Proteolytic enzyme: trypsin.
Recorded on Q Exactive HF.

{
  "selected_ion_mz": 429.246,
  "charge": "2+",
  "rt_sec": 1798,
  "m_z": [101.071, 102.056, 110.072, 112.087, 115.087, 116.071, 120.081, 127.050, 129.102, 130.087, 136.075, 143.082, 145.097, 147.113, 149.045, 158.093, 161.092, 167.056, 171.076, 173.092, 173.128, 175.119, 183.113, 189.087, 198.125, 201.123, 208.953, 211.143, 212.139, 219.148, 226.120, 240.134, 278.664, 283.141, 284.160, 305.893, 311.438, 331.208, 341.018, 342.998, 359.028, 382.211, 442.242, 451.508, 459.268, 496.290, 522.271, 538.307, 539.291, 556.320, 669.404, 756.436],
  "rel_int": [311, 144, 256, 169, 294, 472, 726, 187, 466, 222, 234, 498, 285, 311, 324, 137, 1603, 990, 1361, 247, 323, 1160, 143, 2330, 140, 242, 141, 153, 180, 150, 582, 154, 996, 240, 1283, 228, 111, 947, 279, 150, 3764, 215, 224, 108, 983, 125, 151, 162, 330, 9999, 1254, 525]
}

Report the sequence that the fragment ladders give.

The neutral mass calculated from the precursor m/z 429.246 and charge 2+ is 856.477 Da.

y ions read from the C-terminal end; the starting point is water plus a proton (19.018):
y1 175.119: +156.101 = R
y? 331.208: +156.089 = a gap that fits R, or G + V (order open)
y? 459.268: +128.060 = Q
y? 556.320: +97.052 = P
y? 669.404: +113.084 = L/I
y? 756.436: +87.032 = S
Going from the last y ion to the whole peptide (MH+): 101.05 = T

Together the steps give TSLPQ<156.089>R, with each open stretch written as its mass. L is written for L/I.

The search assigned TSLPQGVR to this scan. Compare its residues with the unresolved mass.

GV weighs 156.090, for the gap of 156.089.
Peptide mass: 856.477 Da (calculated).

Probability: 99%
Peak labels: 175.12 = y1, 331.21 = y3, 459.27 = y4, 556.32 = y5, 278.66 = y5++, 669.40 = y6, 756.44 = y7, 189.09 = b2, 158.09 = y1-NH3, 442.24 = y4-NH3, 539.29 = y5-NH3, 171.08 = b2-H2O, 284.16 = b3-H2O, 161.09 = a2, 173.13 = internal SL-CO, 183.11 = internal SL-H2O, 198.13 = internal PQ-CO, 201.12 = internal SL, 211.14 = internal LP, 226.12 = internal PQ, 283.14 = internal PQG, 382.21 = internal PQGV, 101.07 = immonium Q, 112.09 = immonium R-NH3